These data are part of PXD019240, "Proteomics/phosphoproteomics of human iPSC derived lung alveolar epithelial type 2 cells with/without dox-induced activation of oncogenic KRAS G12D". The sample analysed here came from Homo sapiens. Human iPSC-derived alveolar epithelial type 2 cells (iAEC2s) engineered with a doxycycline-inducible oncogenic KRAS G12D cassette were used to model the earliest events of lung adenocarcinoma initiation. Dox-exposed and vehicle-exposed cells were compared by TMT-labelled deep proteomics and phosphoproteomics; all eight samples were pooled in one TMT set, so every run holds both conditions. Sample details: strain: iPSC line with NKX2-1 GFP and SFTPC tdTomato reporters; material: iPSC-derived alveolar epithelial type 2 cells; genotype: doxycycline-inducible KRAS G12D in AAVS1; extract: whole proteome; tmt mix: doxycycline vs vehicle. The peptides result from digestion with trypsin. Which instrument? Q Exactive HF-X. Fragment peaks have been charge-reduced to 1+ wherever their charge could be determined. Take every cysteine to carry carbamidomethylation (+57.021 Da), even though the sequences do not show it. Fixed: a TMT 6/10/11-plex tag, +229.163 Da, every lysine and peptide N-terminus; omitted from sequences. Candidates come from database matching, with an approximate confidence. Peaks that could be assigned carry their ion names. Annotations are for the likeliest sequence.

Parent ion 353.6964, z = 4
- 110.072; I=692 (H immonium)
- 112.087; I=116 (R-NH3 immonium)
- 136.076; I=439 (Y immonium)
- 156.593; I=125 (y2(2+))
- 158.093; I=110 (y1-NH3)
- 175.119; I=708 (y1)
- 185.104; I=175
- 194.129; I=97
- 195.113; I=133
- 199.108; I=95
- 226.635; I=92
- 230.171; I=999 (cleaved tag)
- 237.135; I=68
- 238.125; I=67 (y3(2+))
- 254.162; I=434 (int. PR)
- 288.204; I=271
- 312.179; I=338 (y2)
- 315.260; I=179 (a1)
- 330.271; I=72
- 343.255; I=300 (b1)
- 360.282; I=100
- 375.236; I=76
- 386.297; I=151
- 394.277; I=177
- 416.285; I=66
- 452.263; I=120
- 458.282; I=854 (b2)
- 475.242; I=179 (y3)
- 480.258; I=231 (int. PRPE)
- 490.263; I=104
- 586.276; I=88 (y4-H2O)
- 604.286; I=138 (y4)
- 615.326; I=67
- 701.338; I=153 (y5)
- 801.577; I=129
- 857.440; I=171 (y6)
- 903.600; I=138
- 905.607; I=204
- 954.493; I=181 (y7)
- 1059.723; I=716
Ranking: {"LDPRPEYHR": "firm"}
Mods: only the fixed ones
Backbone bonds with an ion: 8 of 8
From protein: Gephyrin (GPHN, Q9NQX3)
Protein positions: 667-675
Species: Homo sapiens
Observed mass: 1410.756 Da
Residues whose order the peaks leave open: none